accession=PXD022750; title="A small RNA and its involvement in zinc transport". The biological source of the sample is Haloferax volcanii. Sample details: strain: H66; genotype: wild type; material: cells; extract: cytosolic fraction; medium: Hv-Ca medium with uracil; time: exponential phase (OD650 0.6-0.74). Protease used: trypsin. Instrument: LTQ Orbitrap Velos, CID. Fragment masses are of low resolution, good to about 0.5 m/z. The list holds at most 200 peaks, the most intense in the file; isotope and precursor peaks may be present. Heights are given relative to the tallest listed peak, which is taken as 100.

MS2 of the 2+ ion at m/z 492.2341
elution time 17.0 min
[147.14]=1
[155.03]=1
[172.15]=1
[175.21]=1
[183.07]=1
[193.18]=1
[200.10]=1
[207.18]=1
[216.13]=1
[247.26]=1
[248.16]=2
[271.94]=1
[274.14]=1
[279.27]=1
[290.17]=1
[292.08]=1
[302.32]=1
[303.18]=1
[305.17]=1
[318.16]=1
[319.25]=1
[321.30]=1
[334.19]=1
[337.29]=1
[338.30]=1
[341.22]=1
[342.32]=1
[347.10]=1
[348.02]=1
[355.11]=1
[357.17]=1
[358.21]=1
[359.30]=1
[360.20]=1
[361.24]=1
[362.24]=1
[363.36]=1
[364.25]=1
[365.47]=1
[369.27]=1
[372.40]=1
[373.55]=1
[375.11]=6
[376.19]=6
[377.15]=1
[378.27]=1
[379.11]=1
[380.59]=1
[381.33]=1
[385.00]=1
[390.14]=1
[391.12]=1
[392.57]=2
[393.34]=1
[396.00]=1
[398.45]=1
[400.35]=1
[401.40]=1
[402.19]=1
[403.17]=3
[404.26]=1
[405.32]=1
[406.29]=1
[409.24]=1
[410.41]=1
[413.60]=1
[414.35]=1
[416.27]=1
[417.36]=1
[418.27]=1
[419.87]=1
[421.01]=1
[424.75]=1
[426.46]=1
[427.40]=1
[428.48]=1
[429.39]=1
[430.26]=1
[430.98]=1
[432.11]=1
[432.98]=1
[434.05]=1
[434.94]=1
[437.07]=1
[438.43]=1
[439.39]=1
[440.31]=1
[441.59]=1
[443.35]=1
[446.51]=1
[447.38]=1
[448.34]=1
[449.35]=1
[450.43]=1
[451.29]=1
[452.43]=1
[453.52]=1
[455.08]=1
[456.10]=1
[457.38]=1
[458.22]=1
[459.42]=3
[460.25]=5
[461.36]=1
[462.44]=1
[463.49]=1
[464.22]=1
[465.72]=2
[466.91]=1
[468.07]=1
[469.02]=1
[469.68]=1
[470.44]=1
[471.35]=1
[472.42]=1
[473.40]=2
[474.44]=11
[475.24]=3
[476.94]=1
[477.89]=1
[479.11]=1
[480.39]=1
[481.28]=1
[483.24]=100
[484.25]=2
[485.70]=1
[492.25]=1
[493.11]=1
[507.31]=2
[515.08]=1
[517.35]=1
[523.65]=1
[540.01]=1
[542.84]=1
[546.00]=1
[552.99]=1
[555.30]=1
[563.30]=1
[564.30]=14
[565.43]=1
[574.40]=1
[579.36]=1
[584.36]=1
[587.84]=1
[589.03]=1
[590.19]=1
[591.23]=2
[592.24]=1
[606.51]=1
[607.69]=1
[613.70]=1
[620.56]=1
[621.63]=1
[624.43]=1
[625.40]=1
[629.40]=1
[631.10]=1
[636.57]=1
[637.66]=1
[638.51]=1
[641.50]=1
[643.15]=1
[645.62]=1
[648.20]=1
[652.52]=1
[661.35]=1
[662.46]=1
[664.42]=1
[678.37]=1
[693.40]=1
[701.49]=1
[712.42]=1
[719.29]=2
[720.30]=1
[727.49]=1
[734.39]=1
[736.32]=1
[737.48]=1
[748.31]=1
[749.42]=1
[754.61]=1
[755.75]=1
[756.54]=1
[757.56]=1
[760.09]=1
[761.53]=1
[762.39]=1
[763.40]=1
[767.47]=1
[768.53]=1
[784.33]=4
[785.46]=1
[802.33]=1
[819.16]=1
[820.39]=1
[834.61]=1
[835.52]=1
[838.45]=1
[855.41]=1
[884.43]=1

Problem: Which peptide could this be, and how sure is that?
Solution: QAGYGMGATK (confident, 99%)

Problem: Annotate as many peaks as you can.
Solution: 376.19 y4, 377.15 y4 13C, 392.57 y8++, 403.17 b4-NH3, 404.26 b4-NH3 13C, 460.25 b5-NH3, 461.36 b5-NH3 13C, 483.24 precursor-H2O++, 564.30 y6, 565.43 y6 13C, 591.23 b6-NH3, 592.24 b6-NH3 13C, 784.33 y8, 785.46 y8 13C